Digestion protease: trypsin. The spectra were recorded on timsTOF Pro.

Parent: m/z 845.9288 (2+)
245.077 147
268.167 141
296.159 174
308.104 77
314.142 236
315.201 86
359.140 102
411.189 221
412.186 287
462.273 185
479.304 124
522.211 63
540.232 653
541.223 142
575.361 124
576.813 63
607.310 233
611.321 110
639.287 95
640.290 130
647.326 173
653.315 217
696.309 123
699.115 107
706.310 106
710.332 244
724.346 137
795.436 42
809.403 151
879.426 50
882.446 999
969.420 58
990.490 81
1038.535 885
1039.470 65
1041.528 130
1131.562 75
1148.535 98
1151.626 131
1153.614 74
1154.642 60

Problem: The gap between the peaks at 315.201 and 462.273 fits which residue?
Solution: Difference 147.072, in line with phenylalanine (F) (residue mass 147.068).

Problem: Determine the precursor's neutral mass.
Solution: 1689.843 Da, from (m/z − 1.00728) × 2.

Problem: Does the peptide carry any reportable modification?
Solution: Modified: yes (cyclisation to pyroglutamate on the N-terminus and carbamidomethylation on C9).

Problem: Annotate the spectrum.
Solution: 315.201 is y3 +APK; 462.273 is y4 +F; 575.361 is y5 +L; 882.446 is y7 +C[+57.0215]F; 1038.535 is y9 +GV; 1151.626 is y10 +L; 296.159 is b3 +[-17.0265]-QAL; 411.189 is b4 +D; 540.232 is b5 +E; 653.315 is b6 +L; 710.332 is b7 +G; 809.403 is b8 +V; 969.420 is b9 +C[+57.0215]; 522.211 is b5-H2O; 268.167 is a3; 245.077 is int DE; 308.104 is int C[+57.0215]F

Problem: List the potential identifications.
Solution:
#1 [-17.0265]-QALDELGVC[+57.0215]FLFAPK - confident

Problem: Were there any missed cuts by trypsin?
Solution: No site was missed.